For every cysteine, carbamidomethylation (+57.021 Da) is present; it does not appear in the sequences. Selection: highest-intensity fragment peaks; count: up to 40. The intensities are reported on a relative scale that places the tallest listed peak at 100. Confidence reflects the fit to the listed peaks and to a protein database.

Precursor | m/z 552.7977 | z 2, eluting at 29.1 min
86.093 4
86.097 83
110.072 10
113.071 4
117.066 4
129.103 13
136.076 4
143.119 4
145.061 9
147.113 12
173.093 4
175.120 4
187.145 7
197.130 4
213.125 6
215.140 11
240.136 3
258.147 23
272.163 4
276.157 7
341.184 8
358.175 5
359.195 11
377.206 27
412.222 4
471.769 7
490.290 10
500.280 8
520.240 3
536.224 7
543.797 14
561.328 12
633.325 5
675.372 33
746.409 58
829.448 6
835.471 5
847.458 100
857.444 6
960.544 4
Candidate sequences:
* SGLTANALTEK, 0.99
PTMs: none | Calculated monoisotopic mass: 1103.5823 Da | Precursor mass error: -1.3 ppm | Intensity explained: 89% | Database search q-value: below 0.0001
Ions assigned: 86.097 -> immonium L/I, 117.066 -> a2, 129.103 -> y1-H2O, 145.061 -> b2, 147.113 -> y1, 173.093 -> int. TA, 187.145 -> int. LT-CO, 197.130 -> int. LT-H2O, 215.140 -> int. LT, 240.136 -> b3-H2O, 258.147 -> b3, 272.163 -> y5-H2O 2+, 276.157 -> y2, 341.184 -> b4-H2O, 358.175 -> int. TANA, 359.195 -> b4, 377.206 -> y3, 412.222 -> b5-H2O, 471.769 -> y9-H2O 2+, 490.290 -> y4, 500.280 -> y10-H2O 2+, 543.797 -> parent-H2O 2+, 561.328 -> y5, 675.372 -> y6, 746.409 -> y7, 829.448 -> b9, 847.458 -> y8, 960.544 -> y9

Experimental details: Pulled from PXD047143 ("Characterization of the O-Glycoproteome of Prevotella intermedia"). The sample was obtained from Prevotella intermedia ATCC 25611 = DSM 20706. Protease used: trypsin. MS used: Orbitrap Fusion Lumos.